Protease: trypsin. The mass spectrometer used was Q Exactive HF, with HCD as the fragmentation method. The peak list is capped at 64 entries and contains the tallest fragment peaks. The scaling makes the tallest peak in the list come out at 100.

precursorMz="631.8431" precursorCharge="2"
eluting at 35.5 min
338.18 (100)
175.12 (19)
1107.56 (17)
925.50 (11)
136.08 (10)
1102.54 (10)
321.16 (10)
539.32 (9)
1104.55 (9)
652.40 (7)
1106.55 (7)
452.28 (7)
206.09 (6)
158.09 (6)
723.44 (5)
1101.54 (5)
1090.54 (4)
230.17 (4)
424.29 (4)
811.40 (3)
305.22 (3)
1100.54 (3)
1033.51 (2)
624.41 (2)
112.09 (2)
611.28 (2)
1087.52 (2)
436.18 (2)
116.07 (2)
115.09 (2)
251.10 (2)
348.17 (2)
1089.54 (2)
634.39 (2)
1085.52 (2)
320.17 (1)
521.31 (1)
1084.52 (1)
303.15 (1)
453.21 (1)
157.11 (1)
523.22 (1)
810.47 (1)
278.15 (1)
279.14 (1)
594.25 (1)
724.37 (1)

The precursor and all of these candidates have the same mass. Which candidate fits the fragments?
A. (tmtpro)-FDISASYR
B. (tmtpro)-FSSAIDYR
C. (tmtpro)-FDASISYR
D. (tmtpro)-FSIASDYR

D, i.e. (tmtpro)-FSIASDYR. For the b and y ions, the match counts are 5 for A, 9 for B, 5 for C and 12 for D.

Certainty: confident
Peak annotations: 175.12 y(1), 338.18 y(2), 453.21 y(3), 611.28 y(5), 724.37 y(6), 811.40 y(7), 452.28 b(1), 539.32 b(2), 652.40 b(3), 723.44 b(4), 810.47 b(5), 925.50 b(6), 157.11 y(1)-H2O, 158.09 y(1)-NH3, 320.17 y(2)-H2O, 321.16 y(2)-NH3, 436.18 y(3)-NH3, 523.22 y(4)-NH3, 594.25 y(5)-NH3, 521.31 b(2)-H2O, 634.39 b(3)-H2O, 424.29 a(1), 624.41 a(3), 112.09 immonium R-NH3, 136.08 immonium Y, 305.22 whole tag